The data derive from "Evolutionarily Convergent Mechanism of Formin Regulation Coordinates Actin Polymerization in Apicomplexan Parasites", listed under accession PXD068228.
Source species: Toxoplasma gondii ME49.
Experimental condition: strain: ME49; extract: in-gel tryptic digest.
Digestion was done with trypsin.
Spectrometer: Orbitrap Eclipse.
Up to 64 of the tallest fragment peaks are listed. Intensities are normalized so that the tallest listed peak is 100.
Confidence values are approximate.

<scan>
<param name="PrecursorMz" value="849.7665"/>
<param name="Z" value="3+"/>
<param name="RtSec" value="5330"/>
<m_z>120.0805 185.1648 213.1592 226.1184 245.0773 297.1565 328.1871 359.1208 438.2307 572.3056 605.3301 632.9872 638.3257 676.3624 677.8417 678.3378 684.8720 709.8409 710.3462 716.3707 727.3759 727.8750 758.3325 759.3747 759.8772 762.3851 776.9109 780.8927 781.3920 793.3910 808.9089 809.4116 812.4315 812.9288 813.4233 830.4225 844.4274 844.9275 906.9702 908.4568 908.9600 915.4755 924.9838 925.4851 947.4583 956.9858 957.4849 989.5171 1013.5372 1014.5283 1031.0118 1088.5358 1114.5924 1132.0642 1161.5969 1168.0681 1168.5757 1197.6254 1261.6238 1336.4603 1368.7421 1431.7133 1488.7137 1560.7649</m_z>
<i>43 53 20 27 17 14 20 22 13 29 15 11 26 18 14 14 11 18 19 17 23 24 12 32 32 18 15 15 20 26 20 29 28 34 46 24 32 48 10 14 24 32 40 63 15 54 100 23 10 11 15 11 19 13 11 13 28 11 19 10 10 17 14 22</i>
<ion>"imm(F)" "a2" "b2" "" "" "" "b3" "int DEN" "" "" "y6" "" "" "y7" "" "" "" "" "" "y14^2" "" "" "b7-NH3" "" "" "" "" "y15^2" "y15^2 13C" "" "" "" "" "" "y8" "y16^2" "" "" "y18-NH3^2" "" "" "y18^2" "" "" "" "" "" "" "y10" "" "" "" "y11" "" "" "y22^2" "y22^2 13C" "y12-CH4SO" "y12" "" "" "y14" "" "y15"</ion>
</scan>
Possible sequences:
#1 VIDENFGLVEGLM(ox)TTVHAATGTQK, probability 0.99
Chemical formula: C110H179N29O38S | Calculated mass: 2546.2687 Da | Error: +3.5 ppm | Matched intensity: 34% | Bond coverage: 12 of 23 | Protein match: Glyceraldehyde-3-phosphate dehydrogenase GAPDH2 (GAPDH2, A0A125YM60) | Residues: 809-832 | Species: Toxoplasma gondii | Stretches of unproven order: V1-I2, E4-F6, G7-L8, G11-L12, T15-V16, A19-K24